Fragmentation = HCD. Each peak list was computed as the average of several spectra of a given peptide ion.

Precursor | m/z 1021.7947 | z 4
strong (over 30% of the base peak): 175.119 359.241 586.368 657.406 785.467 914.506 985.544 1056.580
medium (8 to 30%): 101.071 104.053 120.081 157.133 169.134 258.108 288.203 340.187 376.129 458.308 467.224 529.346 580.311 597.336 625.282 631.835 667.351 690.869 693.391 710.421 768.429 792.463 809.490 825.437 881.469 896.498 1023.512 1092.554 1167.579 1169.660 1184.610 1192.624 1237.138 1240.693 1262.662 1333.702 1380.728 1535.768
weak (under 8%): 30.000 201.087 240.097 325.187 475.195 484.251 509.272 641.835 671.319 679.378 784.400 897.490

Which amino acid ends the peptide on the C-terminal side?
Arginine, written R.

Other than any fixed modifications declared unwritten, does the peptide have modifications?
Yes, list carbamidomethylation on C11.

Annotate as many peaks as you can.
101.071 → imm(Q)
104.053 → imm(M)
157.133 → a2
175.119 → y1
201.087 → AE internal
240.097 → EQ-H2O internal
258.108 → EQ internal
288.203 → y2
325.187 → QPV internal
340.187 → PEI internal
359.241 → y3
376.129 → SC[Carbamidomethyl]Q internal
458.308 → y4
467.224 → b6-NH3
475.195 → VSC[Carbamidomethyl]Q internal
484.251 → b6
529.346 → y5
580.311 → b7-NH3
586.368 → y6
597.336 → b7
625.282 → PDSPLD internal
657.406 → y7
693.391 → b8-NH3
710.421 → b8
785.467 → y8
792.463 → b9-NH3
809.490 → b9
914.506 → y9
985.544 → y10
1167.579 → b12-NH3
1169.660 → y12
1184.610 → b12
1240.693 → y13
1380.728 → b14

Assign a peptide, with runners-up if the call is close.
IAANGGLIVSC[Carbamidomethyl]QPVPDSPLDKPEIVAAMALAAEQAGAVAIR (near certain)

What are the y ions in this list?
y1, y2, y3, y4, y5, y6, y7, y8, y9, y10, y12 and y13.

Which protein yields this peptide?
Putative N-acetylmannosamine-6-phosphate 2-epimerase (nanE, P0A761), residues 11 to 51.